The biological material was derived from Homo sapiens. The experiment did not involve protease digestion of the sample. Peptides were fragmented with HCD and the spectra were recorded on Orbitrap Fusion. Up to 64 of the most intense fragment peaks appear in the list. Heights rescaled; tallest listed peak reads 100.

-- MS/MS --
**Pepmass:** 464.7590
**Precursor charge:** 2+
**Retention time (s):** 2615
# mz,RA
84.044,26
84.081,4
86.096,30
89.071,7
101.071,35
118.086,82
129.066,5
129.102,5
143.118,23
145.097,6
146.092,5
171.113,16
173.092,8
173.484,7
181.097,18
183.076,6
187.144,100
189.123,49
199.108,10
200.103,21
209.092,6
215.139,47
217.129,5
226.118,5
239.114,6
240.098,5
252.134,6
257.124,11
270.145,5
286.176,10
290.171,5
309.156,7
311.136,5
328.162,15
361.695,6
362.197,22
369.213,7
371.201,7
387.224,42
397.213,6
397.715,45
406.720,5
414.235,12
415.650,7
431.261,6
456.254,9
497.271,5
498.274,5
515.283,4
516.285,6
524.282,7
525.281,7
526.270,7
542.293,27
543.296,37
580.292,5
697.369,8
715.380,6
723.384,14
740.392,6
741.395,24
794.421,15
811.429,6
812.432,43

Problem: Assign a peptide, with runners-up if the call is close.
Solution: TLAQQPTAV
Conf.: 99%
Next best: none close

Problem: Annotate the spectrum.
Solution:
ion	m/z
Imm-Q-NH3	84.044
Imm-L/I	86.096
Imm-Q	101.071
y1	118.086
int. TA-CO	145.097
y2-H2O	171.113
int. TA	173.092
int. PT-H2O	181.097
a2	187.144
y2	189.123
int. PT	199.108
int. AQ	200.103
b2	215.139
int. QP	226.118
int. PTA-H2O	252.134
int. QQ	257.124
int. PTA	270.145
b3	286.176
y3	290.171
int. AQQ	328.162
y4-H2O	369.213
y4	387.224
b4	414.235
y5-H2O	497.271
y5	515.283
b5-H2O	524.282
b5	542.293
b7	740.392
b8	811.429

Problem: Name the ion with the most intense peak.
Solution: m/z 187.144: a2, the first 2 residues (TL), charge 1+, minus CO.